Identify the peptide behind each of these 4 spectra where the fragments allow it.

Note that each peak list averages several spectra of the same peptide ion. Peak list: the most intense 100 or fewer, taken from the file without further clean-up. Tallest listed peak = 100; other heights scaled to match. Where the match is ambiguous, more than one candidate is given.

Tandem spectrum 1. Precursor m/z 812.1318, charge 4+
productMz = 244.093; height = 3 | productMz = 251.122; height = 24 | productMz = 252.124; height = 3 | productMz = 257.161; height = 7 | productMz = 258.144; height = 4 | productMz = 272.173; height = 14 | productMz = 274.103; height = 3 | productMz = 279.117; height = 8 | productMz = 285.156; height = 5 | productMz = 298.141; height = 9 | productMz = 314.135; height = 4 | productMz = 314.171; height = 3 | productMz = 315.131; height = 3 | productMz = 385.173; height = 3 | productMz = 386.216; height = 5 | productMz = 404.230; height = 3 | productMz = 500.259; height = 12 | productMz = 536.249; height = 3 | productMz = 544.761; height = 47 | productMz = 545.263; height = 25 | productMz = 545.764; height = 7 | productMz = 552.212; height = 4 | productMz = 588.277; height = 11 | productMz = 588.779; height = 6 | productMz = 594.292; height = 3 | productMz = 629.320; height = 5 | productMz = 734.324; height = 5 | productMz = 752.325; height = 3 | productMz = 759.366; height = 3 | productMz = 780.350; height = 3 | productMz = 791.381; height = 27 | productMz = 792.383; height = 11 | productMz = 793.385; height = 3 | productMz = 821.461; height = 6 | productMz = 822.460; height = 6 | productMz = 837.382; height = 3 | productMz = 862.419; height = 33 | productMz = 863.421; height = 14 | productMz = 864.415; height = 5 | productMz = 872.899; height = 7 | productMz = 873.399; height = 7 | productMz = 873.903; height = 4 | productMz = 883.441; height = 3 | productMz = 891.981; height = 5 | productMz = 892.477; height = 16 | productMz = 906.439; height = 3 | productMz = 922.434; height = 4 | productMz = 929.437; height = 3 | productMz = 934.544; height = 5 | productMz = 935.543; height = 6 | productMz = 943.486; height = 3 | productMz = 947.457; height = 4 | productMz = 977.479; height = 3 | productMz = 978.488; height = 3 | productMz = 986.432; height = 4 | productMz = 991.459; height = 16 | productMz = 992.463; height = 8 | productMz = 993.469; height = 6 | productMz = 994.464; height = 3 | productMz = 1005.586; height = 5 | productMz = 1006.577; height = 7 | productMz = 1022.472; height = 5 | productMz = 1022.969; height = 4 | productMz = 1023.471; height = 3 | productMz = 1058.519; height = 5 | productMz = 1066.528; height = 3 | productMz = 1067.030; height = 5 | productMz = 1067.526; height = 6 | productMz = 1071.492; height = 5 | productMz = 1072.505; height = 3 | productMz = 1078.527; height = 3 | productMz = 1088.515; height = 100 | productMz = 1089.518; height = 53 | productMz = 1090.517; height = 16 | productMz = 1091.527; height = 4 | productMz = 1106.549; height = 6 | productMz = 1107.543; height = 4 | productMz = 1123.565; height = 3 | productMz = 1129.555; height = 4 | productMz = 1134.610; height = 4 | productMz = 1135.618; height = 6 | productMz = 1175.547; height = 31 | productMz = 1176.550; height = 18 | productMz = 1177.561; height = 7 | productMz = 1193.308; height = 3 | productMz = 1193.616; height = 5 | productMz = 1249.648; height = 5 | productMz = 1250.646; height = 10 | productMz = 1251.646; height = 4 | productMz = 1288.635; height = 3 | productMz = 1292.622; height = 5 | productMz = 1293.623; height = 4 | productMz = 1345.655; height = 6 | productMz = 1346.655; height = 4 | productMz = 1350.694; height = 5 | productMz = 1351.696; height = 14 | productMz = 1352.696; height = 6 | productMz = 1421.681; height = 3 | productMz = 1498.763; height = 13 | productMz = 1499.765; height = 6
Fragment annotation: 272.173 -> y_2 +PR, 386.216 -> y_3 +N, 500.259 -> y_4 +N, 791.381 -> y_6 +YQ, 862.419 -> y_7 +A, 991.459 -> y_8 +E, 1088.515 -> y_9 +P, 544.761 -> y_9^2, 1175.547 -> y_10 +S, 588.277 -> y_10^2, 1288.635 -> y_11 +L, 1345.655 -> y_12 +G, 274.103 -> b_3 +SDA, 1071.492 -> y_9-NH3, 536.249 -> y_9-NH3^2, 837.382 -> b_8-H2O, 244.093 -> DAG internal, 258.144 -> GLS internal, 298.141 -> PEA internal, 314.135 -> SPE internal, 315.131 -> ADAG internal, 385.173 -> SPEA internal, 545.263 -> y_9^2 isotope, 545.764 -> y_9^2 2nd isotope, 588.779 -> y_10^2 isotope, 792.383 -> y_6 isotope, 793.385 -> y_6 2nd isotope, 863.421 -> y_7 isotope, 864.415 -> y_7 2nd isotope, 992.463 -> y_8 isotope, 993.469 -> y_8 2nd isotope, 994.464 -> y_8 3rd isotope, 1072.505 -> y_9-NH3 isotope, 1089.518 -> y_9 isotope, 1090.517 -> y_9 2nd isotope, 1091.527 -> y_9 3rd isotope, 1176.550 -> y_10 isotope, 1177.561 -> y_10 2nd isotope, 1346.655 -> y_12 isotope
Proposed sequence: SDASIYAFLSM(+15.99)EQAIADAGLSPEAYQNNPR
P(correct): 90%
Molecular formula: C140H213N37O50S
Calculated monoisotopic mass: 3244.4983 Da
Cleavages seen: 11 of 29

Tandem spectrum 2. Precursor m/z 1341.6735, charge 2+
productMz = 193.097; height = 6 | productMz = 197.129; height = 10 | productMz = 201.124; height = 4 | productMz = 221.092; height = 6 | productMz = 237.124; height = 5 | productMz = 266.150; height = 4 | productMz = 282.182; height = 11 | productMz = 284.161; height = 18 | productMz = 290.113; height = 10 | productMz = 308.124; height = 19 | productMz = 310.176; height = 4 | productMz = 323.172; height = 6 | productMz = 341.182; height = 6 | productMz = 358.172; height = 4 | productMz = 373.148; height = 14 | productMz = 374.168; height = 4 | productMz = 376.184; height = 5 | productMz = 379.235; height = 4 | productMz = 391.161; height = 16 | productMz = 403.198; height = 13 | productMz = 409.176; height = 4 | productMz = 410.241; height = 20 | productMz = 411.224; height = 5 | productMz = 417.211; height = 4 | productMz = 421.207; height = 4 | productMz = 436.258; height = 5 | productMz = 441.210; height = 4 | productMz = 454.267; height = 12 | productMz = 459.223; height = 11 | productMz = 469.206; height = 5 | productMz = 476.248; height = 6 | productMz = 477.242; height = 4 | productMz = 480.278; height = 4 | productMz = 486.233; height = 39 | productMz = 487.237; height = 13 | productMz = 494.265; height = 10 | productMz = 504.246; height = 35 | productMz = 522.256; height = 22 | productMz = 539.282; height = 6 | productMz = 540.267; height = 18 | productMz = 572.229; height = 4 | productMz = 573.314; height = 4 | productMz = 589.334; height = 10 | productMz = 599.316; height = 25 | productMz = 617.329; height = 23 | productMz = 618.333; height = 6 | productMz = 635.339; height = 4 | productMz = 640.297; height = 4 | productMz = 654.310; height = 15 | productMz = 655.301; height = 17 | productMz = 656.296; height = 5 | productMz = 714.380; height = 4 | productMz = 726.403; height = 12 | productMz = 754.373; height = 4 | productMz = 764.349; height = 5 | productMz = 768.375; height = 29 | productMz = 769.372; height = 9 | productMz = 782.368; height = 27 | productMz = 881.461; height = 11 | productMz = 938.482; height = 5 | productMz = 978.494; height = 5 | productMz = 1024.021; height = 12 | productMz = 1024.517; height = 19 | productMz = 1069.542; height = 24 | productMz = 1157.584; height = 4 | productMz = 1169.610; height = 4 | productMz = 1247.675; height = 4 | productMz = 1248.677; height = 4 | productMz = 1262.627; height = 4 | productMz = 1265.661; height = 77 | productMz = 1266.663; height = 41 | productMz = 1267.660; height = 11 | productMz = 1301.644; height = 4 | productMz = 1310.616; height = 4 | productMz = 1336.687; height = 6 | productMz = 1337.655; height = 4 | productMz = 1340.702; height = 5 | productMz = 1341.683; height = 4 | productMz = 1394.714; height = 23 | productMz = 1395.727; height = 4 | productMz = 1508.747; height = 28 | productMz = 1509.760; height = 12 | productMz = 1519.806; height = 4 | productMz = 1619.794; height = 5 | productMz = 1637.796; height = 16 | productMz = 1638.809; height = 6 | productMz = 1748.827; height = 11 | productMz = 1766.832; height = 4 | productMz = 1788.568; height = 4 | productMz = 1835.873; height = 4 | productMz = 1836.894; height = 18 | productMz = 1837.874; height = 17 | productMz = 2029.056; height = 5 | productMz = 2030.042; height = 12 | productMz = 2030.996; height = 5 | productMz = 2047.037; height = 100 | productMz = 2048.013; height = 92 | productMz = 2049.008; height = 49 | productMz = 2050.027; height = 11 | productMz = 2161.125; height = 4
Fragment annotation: 310.176 -> y_2 +YK, 411.224 -> y_3 +T, 540.267 -> y_4 +E, 768.375 -> y_6 +LD, 881.461 -> y_7 +I, 1069.542 -> y_9 +ST, 1265.661 -> y_11 +PV, 1336.687 -> y_12 +A, 1508.747 -> y_14 +DG, 1637.796 -> y_15 +E, 1766.832 -> y_16 +Q(+0.98), 1837.874 -> y_17 +A, 2048.013 -> y_19 +PI, 1024.517 -> y_19^2, 221.092 -> b_2 +GY, 308.124 -> b_3 +S, 421.207 -> b_4 +L, 522.256 -> b_5 +T, 635.339 -> b_6 +I, 1619.794 -> y_15-H2O, 1748.827 -> y_16-H2O, 2030.996 -> y_19-NH3, 290.113 -> b_3-H2O, 403.198 -> b_4-H2O, 504.246 -> b_5-H2O, 617.329 -> b_6-H2O, 714.380 -> b_7-H2O, 1157.584 -> b_11-NH3, 193.097 -> a_2, 494.265 -> a_5, 1341.683 -> precursor^2, 197.129 -> PV internal, 201.124 -> SL internal, 266.150 -> PVS-H2O internal, 282.182 -> PIA internal, 284.161 -> PVS internal, 655.301 -> PIAQ(+0.98)ED internal, 618.333 -> b_6-H2O isotope, 656.296 -> PIAQ(+0.98)ED internal isotope, 769.372 -> y_6 isotope, 1266.663 -> y_11 isotope, 1267.660 -> y_11 2nd isotope, 1509.760 -> y_14 isotope, 1638.809 -> y_15 isotope, 2049.008 -> y_19 isotope, 2050.027 -> y_19 2nd isotope
Proposed sequence: GYSLTIPIAQ(+0.98)EDGAPVSTILDETYK
P(correct): 99%
Molecular formula: C120H188N26O43
Calculated monoisotopic mass: 2681.3324 Da
Cleavages seen: 17 of 24

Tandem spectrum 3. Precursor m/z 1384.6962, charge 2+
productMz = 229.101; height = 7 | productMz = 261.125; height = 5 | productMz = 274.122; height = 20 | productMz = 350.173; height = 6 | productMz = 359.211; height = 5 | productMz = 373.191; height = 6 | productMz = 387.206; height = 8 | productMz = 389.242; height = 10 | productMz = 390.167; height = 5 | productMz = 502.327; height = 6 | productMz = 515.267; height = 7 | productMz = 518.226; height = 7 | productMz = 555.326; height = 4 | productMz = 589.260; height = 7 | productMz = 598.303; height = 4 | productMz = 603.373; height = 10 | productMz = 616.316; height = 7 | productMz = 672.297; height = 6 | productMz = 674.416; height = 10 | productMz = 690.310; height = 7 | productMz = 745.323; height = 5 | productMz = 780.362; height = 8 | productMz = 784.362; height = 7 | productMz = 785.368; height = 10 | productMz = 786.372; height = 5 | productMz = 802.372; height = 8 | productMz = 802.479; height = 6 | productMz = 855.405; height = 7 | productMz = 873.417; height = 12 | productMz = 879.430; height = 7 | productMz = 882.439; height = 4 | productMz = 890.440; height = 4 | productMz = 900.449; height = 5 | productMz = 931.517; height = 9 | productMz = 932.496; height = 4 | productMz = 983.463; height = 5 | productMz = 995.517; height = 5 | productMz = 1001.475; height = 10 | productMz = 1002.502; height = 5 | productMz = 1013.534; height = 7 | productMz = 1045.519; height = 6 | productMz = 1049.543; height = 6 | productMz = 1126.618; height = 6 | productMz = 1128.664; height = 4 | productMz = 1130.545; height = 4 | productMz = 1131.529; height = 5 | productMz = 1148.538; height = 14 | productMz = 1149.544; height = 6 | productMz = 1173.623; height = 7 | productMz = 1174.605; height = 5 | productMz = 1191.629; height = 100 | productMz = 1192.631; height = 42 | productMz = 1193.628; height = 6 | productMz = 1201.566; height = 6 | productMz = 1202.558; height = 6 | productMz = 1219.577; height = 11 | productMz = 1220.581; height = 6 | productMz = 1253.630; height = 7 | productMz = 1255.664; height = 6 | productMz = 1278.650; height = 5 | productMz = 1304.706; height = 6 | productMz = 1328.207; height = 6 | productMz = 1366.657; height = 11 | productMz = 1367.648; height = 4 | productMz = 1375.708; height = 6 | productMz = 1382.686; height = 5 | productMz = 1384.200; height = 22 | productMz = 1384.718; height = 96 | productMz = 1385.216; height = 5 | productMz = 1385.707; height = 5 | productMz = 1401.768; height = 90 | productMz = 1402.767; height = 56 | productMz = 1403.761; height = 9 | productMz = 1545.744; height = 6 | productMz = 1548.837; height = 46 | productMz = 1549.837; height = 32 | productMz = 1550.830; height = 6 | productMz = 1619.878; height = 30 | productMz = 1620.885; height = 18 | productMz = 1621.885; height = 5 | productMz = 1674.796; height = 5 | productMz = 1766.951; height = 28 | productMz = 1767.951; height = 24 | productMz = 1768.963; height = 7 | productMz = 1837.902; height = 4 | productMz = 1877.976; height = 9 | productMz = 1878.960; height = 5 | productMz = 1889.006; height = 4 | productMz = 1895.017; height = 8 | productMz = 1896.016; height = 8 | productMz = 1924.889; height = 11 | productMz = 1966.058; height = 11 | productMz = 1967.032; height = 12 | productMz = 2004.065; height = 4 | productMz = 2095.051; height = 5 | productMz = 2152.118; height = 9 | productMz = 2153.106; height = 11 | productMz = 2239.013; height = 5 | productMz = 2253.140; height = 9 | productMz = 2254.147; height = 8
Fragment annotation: 389.242 -> y_3 +LEK, 502.327 -> y_4 +L, 603.373 -> y_5 +T, 674.416 -> y_6 +A, 802.479 -> y_7 +Q, 931.517 -> y_8 +E, 1191.629 -> y_10 +PY, 1304.706 -> y_11 +I, 1401.768 -> y_12 +P, 1548.837 -> y_13 +F, 1619.878 -> y_14 +A, 1967.032 -> y_17 +AQF(+0.98), 274.122 -> b_3 +AAM, 387.206 -> b_4 +L, 515.267 -> b_5 +Q, 616.316 -> b_6 +T, 802.372 -> b_8 +GE, 873.417 -> b_9 +A, 1001.475 -> b_10 +Q, 1837.902 -> b_17, 1173.623 -> y_10-H2O, 1174.605 -> y_10-NH3, 1877.976 -> y_16-H2O, 598.303 -> b_6-H2O, 784.362 -> b_8-H2O, 855.405 -> b_9-H2O, 983.463 -> b_10-H2O, 1131.529 -> b_11-H2O, 359.211 -> a_4, 1375.708 -> precursor-H2O^2, 1384.718 -> precursor^2, 261.125 -> PY internal, 373.191 -> MLQ internal, 390.167 -> PYE internal, 518.226 -> PYEQ internal, 589.260 -> PYEQA internal, 690.310 -> PYEQAT internal, 1192.631 -> y_10 isotope, 1193.628 -> y_10 2nd isotope, 1385.216 -> precursor^2 isotope, 1385.707 -> precursor^2 2nd isotope, 1402.767 -> y_12 isotope, 1403.761 -> y_12 2nd isotope, 1549.837 -> y_13 isotope, 1550.830 -> y_13 2nd isotope, 1620.885 -> y_14 isotope, 1621.885 -> y_14 2nd isotope, 1878.960 -> y_16-H2O isotope
Proposed sequence: AAMLQTGEAQF(+0.98)AFPIPYEQATLLEK
P(correct): 99%
Molecular formula: C127H194N28O39S
Calculated monoisotopic mass: 2767.3779 Da
Cleavages seen: 18 of 24

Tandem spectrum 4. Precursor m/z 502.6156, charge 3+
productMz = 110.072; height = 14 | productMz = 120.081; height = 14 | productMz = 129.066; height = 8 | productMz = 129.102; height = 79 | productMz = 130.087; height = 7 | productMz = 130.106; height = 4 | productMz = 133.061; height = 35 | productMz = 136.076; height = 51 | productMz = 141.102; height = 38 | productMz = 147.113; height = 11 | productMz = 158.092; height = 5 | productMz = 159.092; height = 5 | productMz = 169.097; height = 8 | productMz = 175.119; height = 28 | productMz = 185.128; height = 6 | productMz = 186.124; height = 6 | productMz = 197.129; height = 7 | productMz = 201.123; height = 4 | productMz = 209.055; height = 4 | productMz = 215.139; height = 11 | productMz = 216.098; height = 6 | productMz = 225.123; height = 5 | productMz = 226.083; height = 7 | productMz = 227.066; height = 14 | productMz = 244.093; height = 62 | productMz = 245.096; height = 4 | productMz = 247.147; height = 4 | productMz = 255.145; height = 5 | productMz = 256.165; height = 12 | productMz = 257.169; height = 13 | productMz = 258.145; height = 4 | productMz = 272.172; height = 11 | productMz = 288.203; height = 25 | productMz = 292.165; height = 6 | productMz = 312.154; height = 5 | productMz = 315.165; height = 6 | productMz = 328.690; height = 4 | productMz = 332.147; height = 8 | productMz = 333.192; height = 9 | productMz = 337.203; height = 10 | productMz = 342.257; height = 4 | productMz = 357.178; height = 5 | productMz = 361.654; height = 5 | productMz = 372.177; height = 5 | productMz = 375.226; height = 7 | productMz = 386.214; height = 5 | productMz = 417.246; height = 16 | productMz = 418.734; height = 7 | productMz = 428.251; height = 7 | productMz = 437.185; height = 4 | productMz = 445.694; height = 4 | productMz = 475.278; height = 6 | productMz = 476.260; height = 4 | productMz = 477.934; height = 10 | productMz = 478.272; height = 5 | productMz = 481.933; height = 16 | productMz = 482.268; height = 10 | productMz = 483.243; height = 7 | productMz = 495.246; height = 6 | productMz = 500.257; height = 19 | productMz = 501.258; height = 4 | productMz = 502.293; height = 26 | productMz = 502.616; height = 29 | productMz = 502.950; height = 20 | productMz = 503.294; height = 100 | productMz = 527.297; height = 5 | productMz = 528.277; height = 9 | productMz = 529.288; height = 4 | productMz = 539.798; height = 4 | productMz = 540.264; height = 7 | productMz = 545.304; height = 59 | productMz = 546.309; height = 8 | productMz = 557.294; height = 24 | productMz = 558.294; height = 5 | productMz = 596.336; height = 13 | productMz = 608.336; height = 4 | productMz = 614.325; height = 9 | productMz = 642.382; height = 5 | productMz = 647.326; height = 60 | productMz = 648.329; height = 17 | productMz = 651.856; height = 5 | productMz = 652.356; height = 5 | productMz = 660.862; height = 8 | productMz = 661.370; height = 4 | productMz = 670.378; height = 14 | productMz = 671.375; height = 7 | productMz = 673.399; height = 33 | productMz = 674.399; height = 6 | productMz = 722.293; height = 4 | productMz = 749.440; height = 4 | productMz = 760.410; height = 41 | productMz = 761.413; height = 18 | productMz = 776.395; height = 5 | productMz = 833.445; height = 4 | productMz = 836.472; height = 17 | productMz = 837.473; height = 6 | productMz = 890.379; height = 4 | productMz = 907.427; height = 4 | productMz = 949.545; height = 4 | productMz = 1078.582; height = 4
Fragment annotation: 175.119 -> y_1 +R, 288.203 -> y_2 +L, 417.246 -> y_3 +E, 545.304 -> y_4 +Q, 673.399 -> y_5 +K, 337.203 -> y_5^2, 418.734 -> y_6^2 +Y, 949.545 -> y_7 +I, 475.278 -> y_7^2, 1078.582 -> y_8 +E, 539.798 -> y_8^2, 596.336 -> y_9^2 +I, 660.862 -> y_10^2 +E, 186.124 -> b_1 +(+57.02)-K, 315.165 -> b_2 +E, 428.251 -> b_3 +I, 557.294 -> b_4 +E, 670.378 -> b_5 +I, 833.445 -> b_6 +Y, 527.297 -> y_4-H2O, 528.277 -> y_4-NH3, 328.690 -> y_5-NH3^2, 651.856 -> y_10-H2O^2, 540.264 -> b_4-NH3, 642.382 -> a_5, 502.616 -> precursor^3, 372.177 -> EIE internal, 136.076 -> Imm-Y, 502.950 -> precursor^3 isotope, 529.288 -> y_4-NH3 isotope, 546.309 -> y_4 isotope, 558.294 -> b_4 isotope, 652.356 -> y_10-H2O^2 isotope, 661.370 -> y_10^2 isotope, 671.375 -> b_5 isotope, 674.399 -> y_5 isotope
Proposed sequence: (+57.02)-KEIEIYKQELR
P(correct): 50%
Next best: K(+57.02)EIEIYKQELR - 40%; KE(+57.02)IEIYKQELR - 5%
These differ only in where the modification sits.

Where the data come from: This sample is of Escherichia coli origin. Fragmented using HCD.